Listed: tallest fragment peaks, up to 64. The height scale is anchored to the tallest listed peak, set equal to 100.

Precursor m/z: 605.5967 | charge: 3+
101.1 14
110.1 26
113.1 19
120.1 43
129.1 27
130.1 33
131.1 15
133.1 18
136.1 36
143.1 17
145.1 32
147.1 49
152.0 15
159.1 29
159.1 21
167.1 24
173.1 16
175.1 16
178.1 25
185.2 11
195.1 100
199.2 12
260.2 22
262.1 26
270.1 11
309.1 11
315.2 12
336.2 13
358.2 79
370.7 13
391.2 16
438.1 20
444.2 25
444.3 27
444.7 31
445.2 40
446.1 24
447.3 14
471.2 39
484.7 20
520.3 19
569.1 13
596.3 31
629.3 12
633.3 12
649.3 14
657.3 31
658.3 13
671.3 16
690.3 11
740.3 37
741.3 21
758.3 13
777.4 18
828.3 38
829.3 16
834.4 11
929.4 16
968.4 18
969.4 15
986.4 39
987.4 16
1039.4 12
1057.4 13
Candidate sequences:
* Y[+79.9663]ATRWKLS[+79.9663]EELMK: 70%
* YAT[+79.9663]RWKLS[+79.9663]EELMK: 30%
Localization is not certain.
Neutral mass: 1813.768 Da
Fragment ions (top candidate): {"y1": 147.1, "y3": 391.2, "y4": 520.3, "y5": 649.3, "y7": 929.4, "y8": 1057.4, "b2": 315.2, "b5": 758.3, "y1-H2O": 129.1, "y2-H2O": 260.2, "b5-H2O": 740.3, "W immonium": 159.1, "b5-H2O isotope": 741.3}

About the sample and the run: The origin of the sample is Oryza sativa. Experimental condition: strain: Zhonghua 11 (japonica); material: seedlings; extract: anti-FLAG immunoprecipitation, in-gel trypsin digest. Acquisition instrument: LTQ Orbitrap Velos. Fragment tolerance: 0.5 m/z.